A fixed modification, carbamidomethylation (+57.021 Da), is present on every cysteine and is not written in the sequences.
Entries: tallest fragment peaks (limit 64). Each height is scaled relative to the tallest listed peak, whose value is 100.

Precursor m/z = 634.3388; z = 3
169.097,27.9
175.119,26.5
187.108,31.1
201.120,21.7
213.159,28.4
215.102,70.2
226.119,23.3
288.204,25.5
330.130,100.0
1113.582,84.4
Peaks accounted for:
b3	330.130
y9	1113.582
b2	215.102
a2	187.108
int VI	213.159
y1	175.119
y2	288.204
int PQ	226.119
Best hit: VDDVIVFPQLDKDELR
Conf.: fairly high
Modified residues: none; Monoisotopic mass: 1899.9942 Da; Explained intensity: 89%; Backbone bonds with an ion: 5 of 15; Measured neutral mass: 1899.995 Da; Residues whose order the peaks leave open: V1-D2, V4-F7, P8-E14

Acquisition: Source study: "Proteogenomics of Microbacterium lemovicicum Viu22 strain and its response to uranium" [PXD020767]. The sample is from Microbacterium sp. LEw-1055. The enzyme used for digestion was trypsin. Data acquired on Q Exactive HF.